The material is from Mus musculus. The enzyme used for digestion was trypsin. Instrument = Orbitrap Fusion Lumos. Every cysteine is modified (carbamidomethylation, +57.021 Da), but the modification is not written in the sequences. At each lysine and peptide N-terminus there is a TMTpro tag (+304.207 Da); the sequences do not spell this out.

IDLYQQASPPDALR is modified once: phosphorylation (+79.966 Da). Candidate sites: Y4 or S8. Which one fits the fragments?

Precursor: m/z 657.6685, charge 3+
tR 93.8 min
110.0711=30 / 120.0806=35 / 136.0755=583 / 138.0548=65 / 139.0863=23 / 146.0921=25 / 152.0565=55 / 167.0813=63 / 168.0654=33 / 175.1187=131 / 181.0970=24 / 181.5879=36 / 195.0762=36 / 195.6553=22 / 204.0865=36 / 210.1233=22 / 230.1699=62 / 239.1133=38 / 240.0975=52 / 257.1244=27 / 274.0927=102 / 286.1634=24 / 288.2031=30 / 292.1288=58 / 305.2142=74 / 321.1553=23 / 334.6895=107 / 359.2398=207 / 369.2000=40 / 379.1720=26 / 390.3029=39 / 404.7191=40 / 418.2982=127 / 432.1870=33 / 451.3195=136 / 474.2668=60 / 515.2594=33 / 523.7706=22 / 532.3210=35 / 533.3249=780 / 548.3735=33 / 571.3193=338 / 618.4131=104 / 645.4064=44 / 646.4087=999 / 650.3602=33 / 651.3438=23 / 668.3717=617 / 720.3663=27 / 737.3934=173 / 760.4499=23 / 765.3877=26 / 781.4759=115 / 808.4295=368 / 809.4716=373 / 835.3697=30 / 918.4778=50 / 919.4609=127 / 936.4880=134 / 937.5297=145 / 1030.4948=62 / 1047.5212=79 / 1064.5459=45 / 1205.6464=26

The answer is S8, corresponding to IDLYQQAS[Phospho]PPDALR. Checked against b4 at 809.4716, y7 at 835.3697 and b5 at 937.5297: S8 fits, no fit for Y4.

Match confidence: high
Marked peaks: 175.1187 y1 | 288.2031 y2 | 359.2398 y3 | 474.2668 y4 | 571.3193 y5 | 286.1634 y5^2 | 668.3717 y6 | 334.6895 y6^2 | 835.3697 y7 | 418.2982 b1 | 533.3249 b2 | 646.4087 b3 | 809.4716 b4 | 937.5297 b5 | 650.3602 y6-18 | 651.3438 y6-17 | 737.3934 y7-98 | 369.2000 y7-98^2 | 808.4295 y8-98 | 404.7191 y8-98^2 | 936.4880 y9-98 | 1064.5459 y10-98 | 1205.6464 b8-98 | 390.3029 a1 | 618.4131 a3 | 781.4759 a4 | 257.1244 internal-QQ | 292.1288 internal-YQ | 136.0755 imm(Y) | 305.2142 cleaved tag